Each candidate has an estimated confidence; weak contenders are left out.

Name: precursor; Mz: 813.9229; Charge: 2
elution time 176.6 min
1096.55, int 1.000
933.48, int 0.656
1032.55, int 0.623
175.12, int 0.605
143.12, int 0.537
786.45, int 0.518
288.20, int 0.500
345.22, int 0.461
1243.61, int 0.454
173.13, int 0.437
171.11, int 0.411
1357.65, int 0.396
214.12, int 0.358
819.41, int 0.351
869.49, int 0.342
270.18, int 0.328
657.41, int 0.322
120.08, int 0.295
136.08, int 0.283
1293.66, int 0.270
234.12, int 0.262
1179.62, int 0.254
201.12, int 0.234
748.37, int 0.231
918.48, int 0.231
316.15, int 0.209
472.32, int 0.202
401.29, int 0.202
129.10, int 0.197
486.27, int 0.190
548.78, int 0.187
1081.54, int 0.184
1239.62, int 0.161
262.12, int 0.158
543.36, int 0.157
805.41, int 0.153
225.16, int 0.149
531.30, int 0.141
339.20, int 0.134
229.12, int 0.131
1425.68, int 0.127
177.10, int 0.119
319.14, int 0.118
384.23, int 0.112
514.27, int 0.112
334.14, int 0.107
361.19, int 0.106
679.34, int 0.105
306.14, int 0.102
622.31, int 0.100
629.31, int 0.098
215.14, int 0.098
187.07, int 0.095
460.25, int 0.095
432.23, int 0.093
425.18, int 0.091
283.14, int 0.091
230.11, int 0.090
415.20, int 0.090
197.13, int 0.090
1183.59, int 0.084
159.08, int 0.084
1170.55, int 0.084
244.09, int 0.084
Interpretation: GLVNFYM[Oxidation]ENAAIIR
Certainty: firm
Modifications: oxidation on M7
Elemental formula: C73H115N19O21S
Mass error: +4.7 ppm
Intensity explained: 68%
Observed mass: 1625.831 Da
Stretches of unproven order: G1-L2
Fragment ions:
| m/z | ion |
|---|---|
| 1096.55 | y9 |
| 933.48 | y8 |
| 1032.55 | y9-CH4SO |
| 175.12 | y1 |
| 143.12 | a2 |
| 786.45 | y7 |
| 288.20 | y2 |
| 1243.61 | y10 |
| 171.11 | b2 |
| 1357.65 | y11 |
| 214.12 | internal-VN |
| 869.49 | y8-CH4SO |
| 270.18 | b3 |
| 657.41 | y6 |
| 120.08 | F immonium |
| 136.08 | Y immonium |
| 1293.66 | y11-CH4SO |
| 234.12 | internal-NF-CO |
| 1179.62 | y10-CH4SO |
| 472.32 | y4 |
| 401.29 | y3 |
| 548.78 | y9^2+ |
| 262.12 | internal-NF |
| 543.36 | y5 |
| 805.41 | p-NH3^2+ |
| 531.30 | b5 |
| 384.23 | b4 |
| 514.27 | b5-NH3 |
| 361.19 | internal-VNF |
| 679.34 | y11^2+ |
| 622.31 | y10^2+ |
| 425.18 | internal-NFY |
| 244.09 | internal-EN |

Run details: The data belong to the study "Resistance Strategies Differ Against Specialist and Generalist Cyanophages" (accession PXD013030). The peptides result from digestion with trypsin. Acquisition details: instrument Q Exactive, fragmentation HCD.